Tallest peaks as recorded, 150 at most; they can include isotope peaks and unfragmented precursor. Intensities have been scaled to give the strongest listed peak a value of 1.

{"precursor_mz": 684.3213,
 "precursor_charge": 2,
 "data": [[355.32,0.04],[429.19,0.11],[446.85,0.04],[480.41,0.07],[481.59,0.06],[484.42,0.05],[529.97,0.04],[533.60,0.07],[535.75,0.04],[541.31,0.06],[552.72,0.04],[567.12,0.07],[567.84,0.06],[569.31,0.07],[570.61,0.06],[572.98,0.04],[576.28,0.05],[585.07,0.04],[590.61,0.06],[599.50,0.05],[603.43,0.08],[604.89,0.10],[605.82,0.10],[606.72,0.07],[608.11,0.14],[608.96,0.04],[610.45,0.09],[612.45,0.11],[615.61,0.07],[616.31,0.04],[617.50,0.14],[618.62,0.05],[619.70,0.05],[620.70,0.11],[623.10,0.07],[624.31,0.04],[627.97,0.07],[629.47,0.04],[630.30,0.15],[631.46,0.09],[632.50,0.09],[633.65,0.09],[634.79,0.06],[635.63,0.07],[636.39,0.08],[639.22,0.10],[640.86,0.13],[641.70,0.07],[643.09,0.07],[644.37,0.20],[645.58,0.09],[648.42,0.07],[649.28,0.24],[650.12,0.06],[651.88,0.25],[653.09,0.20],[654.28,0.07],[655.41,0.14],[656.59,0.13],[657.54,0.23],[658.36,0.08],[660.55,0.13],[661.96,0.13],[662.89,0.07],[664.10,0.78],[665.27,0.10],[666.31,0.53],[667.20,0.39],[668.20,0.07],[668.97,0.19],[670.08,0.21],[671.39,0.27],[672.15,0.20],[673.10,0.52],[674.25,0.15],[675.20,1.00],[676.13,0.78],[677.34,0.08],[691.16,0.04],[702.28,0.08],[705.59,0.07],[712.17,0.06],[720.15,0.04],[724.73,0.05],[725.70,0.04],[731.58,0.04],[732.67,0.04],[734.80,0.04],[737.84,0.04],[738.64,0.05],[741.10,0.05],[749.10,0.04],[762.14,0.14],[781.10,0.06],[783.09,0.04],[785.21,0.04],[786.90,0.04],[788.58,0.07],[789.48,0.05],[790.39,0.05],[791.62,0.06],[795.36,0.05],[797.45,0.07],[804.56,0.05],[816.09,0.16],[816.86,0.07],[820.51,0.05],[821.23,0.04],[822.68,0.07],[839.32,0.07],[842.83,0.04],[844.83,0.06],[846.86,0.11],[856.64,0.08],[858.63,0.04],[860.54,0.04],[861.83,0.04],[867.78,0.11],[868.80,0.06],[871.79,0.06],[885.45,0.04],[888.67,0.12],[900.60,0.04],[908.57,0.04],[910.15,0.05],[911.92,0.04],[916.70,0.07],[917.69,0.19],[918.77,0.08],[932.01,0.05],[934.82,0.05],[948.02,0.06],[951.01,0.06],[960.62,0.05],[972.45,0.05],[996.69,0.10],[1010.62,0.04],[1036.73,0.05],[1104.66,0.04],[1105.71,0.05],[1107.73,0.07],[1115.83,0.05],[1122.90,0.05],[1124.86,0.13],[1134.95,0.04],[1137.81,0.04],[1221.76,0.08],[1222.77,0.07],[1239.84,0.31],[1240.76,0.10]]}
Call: KDQEEEEFSVK (95%)
Mods: none; Formula: C58H90N14O24; Calculated monoisotopic mass: 1366.6252 Da; Intensity explained: 11%; Protein's organism: Selaginella moellendorffii; Order taken from the database: D2-Q3, F8-K11
Explained peaks: 480.41 [y4], 996.69 [y8], 1239.84 [y10], 630.30 [b5], 675.20 [parent-H2O^2], 1240.76 [y10 iso1]

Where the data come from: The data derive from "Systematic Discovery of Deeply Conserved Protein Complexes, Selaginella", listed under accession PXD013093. The sample was prepared from Selaginella moellendorffii. The sample: run type: fraction series; material: green tissue; extract: native protein extract, size exclusion chromatography; fraction: SEC fraction 20. The peptides come from proteins digested with trypsin. For these measurements the instrument was Orbitrap Fusion Lumos. Fragments were measured at unit resolution, so match them within 0.5 m/z.